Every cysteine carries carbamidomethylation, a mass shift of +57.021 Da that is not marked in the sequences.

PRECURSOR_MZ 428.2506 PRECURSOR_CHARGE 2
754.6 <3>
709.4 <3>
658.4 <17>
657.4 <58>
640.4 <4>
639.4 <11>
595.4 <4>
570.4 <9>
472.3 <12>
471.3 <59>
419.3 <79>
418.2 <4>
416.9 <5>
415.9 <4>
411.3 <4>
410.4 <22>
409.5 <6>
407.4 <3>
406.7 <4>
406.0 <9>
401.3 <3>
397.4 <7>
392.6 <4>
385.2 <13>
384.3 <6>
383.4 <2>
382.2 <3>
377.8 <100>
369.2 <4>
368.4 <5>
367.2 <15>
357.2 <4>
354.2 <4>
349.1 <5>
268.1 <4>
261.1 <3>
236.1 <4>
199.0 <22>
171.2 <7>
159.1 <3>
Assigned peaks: 261.1 is y2; 471.3 is y4; 236.1 is y4^2+; 570.4 is y5; 657.4 is y6; 377.8 is y7^2+; 199.0 is b2; 385.2 is b4; 595.4 is b6; 709.4 is b7; 639.4 is y6-H2O; 268.1 is b3-H2O; 367.2 is b4-H2O; 171.2 is a2; 419.3 is p-H2O^2+; 472.3 is y4 M+1; 658.4 is y6 M+1
Leading candidate: TPSVPINK (confidence 99%)
Modified residues: none | Chemical formula: C38H66N10O12 | Mass error: +0.6 ppm | Share of listed intensity explained: 78% | Bonds covered: 6 of 7 | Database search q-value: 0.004 | Protein: DNA topoisomerase 2-beta (TOP2B, Q02880) | Order not fixed by the main ion series: P5-I6

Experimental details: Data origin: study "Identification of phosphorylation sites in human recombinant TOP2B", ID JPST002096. The sample was prepared from Homo sapiens. Digestion enzyme: trypsin. Dissociation method: CID. Fragment tolerance: 0.5 m/z.